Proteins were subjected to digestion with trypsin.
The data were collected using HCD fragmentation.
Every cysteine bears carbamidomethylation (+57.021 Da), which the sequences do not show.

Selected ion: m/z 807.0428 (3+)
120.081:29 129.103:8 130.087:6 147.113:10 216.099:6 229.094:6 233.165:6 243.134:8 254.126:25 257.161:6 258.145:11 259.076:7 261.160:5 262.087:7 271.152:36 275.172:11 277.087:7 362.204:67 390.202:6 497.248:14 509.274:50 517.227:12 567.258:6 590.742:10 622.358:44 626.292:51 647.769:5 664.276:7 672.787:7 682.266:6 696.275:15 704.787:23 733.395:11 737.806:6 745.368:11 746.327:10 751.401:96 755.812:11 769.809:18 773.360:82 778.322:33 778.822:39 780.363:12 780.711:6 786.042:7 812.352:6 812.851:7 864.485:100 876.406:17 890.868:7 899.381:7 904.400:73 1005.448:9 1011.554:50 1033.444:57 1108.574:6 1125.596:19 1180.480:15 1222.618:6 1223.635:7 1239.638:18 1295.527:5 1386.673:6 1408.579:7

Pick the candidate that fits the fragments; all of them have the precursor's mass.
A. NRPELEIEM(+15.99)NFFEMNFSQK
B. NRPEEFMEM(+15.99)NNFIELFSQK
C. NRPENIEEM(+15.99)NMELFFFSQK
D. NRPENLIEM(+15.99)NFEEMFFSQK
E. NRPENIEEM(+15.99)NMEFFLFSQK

B. How many b and y ions match? 6 for A, 25 for B, 6 for C, 6 for D and 8 for E.

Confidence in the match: 99%
Assigned peaks: 120.081 = imm(F); 129.103 = y1-H2O; 130.087 = y1-NH3; 147.113 = y1; 216.099 = SQ internal; 229.094 = NN internal; 233.165 = FI-CO internal; 243.134 = IE internal; 254.126 = b2-NH3; 257.161 = y2-H2O; 258.145 = y2-NH3; 259.076 = EM(+15.99)-H2O internal; 261.160 = FI internal; 262.087 = M(+15.99)N internal; 271.152 = b2; 275.172 = y2; 277.087 = EM(+15.99) internal; 362.204 = y3; 390.202 = FIE internal; 497.248 = b4; 509.274 = y4; 517.227 = b8 2+; 590.742 = b9 2+; 622.358 = y5; 626.292 = b5; 647.769 = b10 2+; 696.275 = b11-NH3 2+; 704.787 = b11 2+; 733.395 = y6-H2O; 745.368 = a6; 751.401 = y6; 769.809 = b12-NH3 2+; 773.360 = b6; 778.322 = b12 2+; 778.822 = b12 2+ isotope; 864.485 = y7; 876.406 = a7; 890.868 = b14-NH3 2+; 899.381 = b14 2+; 904.400 = b7; 1005.448 = a8; 1011.554 = y8; 1033.444 = b8; 1108.574 = y9-NH3; 1125.596 = y9; 1180.480 = b9; 1222.618 = y10-NH3; 1239.638 = y10; 1386.673 = y11; 1408.579 = b11